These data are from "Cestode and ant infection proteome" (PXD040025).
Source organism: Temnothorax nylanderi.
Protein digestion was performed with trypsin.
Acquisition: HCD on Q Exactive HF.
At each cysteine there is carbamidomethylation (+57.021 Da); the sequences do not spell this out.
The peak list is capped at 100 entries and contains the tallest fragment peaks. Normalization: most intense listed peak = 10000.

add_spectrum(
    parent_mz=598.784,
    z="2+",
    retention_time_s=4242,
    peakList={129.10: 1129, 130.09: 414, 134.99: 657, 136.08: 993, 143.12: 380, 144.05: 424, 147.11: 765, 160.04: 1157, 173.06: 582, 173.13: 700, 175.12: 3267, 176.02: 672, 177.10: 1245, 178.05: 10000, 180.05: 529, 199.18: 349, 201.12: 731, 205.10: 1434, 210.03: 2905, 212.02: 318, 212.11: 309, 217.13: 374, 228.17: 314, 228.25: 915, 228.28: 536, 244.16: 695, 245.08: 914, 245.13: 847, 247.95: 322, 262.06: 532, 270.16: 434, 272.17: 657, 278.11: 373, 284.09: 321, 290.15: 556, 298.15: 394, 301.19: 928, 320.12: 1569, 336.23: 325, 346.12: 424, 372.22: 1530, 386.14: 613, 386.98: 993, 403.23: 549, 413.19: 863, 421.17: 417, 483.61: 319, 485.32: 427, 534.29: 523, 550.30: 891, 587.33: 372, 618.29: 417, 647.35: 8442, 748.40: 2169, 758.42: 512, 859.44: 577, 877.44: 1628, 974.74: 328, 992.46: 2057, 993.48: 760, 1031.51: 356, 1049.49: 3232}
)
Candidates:
#1 FGDETPFIDR, probability 0.99
PTMs: none
Formula: C54H77N13O18
Matched intensity: 45%
Backbone bonds with an ion: 9 of 9
Protein match: Carboxylic ester hydrolase (LOC112464120, A0A6J1R0S3)
Protein positions: 218-227
Neutral mass: 1195.553 Da
Residues the ladder does not order: none
Matched peaks:
| m/z | ion |
|---|---|
| 175.12 | y1 +R |
| 290.15 | y2 +D |
| 403.23 | y3 +I |
| 550.30 | y4 +F |
| 647.35 | y5 +P |
| 748.40 | y6 +T |
| 877.44 | y7 +E |
| 992.46 | y8 +D |
| 1049.49 | y9 +G |
| 205.10 | b2 +FG |
| 320.12 | b3 +D |
| 859.44 | y7-18 |
| 177.10 | a2 |
| 173.06 | internal GD |
| 217.13 | internal PF-28 |
| 245.08 | internal DE |
| 245.13 | internal PF |
| 346.12 | internal DET |